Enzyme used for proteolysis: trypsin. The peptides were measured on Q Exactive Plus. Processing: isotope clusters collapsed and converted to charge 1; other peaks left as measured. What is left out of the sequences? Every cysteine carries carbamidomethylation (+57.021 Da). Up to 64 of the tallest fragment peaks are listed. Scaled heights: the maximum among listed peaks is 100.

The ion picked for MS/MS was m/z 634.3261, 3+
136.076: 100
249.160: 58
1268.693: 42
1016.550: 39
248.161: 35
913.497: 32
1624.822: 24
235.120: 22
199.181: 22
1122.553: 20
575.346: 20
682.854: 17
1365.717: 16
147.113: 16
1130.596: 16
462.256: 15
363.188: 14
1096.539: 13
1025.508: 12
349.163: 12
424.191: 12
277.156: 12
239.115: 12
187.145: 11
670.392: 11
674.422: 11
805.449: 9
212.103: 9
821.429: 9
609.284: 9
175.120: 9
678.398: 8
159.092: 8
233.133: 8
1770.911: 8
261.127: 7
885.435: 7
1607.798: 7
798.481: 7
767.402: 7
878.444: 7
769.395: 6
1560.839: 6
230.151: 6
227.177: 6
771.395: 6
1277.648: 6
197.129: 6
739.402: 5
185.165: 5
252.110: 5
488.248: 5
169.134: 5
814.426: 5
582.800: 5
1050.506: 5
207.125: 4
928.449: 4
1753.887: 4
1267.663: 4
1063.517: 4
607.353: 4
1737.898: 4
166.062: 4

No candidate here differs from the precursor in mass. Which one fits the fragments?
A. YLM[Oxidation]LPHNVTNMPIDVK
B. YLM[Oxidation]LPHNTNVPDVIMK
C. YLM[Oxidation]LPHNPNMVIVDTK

YLM[Oxidation]LPHNPNMVIVDTK (C). Matched b and y ions stand at 12 for A, 12 for B and 19 for C.

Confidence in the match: high
Marked peaks: 136.076 [Y immonium] | 147.113 [y1] | 207.125 [int. PH-CO] | 212.103 [int. NP] | 230.151 [y2-H2O] | 233.133 [int. LM[Oxidation]-CO] | 235.120 [int. PH] | 248.161 [y2] | 249.160 [a2] | 252.110 [int. HN] | 261.127 [int. LM[Oxidation]] | 277.156 [b2] | 349.163 [int. PHN] | 363.188 [y3] | 424.191 [b3] | 462.256 [y4] | 575.346 [y5] | 674.422 [y6] | 682.854 [y12(2+)] | 739.402 [y13(2+)] | 771.395 [b6] | 805.449 [y7] | 821.429 [b7-CH4SO] | 885.435 [b7] | 1016.550 [y9] | 1096.539 [b9] | 1130.596 [y10] | 1267.663 [y11] | 1560.839 [y14-CH4SO] | 1607.798 [y14-NH3] | 1624.822 [y14] | 1737.898 [y15]